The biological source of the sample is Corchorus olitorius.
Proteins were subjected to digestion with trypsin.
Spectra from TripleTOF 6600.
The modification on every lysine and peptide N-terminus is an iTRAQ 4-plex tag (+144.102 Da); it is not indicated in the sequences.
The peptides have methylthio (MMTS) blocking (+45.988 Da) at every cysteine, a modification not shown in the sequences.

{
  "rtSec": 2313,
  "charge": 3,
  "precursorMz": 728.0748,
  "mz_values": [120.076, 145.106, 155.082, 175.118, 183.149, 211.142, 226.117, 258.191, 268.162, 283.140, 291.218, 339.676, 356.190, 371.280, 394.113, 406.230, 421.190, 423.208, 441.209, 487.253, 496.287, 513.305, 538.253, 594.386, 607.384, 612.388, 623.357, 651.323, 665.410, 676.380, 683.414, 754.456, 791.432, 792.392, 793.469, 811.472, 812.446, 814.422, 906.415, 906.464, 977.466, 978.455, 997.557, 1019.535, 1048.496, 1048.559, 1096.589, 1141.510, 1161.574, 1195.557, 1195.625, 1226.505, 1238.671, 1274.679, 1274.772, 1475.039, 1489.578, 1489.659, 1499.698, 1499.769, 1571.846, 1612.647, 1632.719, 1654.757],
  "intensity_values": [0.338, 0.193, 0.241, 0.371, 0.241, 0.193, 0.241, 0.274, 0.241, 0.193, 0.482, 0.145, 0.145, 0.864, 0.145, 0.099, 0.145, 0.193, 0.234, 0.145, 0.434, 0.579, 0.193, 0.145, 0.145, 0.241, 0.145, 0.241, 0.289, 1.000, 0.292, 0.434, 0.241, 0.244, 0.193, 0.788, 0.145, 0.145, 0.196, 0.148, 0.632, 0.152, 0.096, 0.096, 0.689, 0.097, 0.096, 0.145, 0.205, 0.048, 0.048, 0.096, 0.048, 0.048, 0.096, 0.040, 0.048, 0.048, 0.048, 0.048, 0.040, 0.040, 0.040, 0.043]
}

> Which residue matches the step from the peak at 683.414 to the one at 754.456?
Taking the difference yields 71.042, in agreement with alanine (A), residue mass 71.037.

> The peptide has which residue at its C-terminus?
R = arginine.

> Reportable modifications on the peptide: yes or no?
None.

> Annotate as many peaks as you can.
175.118 (y1 +R) | 513.305 (y4 +PQI) | 676.380 (y5 +Y) | 906.415 (y7 +DD) | 977.466 (y8 +A) | 1048.496 (y9 +A) | 1161.574 (y10 +L) | 1274.679 (y11 +L) | 1499.769 (y14 +AGP) | 906.464 (y18++) | 258.191 (b1 +L) | 371.280 (b2 +I) | 612.388 (b5 +PGS) | 683.414 (b6 +A) | 754.456 (b7 +A) | 811.472 (b8 +G) | 496.287 (y4-NH3) | 665.410 (b6-H2O) | 793.469 (b8-H2O) | 155.082 (int(PG)) | 183.149 (int(IP-CO)) | 211.142 (int(IP)) | 226.117 (int(PQ)) | 268.162 (int(IPG)) | 441.209 (int(PGSAAG))

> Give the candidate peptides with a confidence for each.
1. LIPGSAAGPLLAADDYPQIR (99%)

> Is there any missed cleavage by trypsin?
None present.

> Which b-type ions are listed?
b1, b2, b5, b6, b7 and b8.

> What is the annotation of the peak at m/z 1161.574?
The ion y10 gives the peak at m/z 1161.574; it corresponds to the last 10 residues (LAADDYPQIR), charge 1+.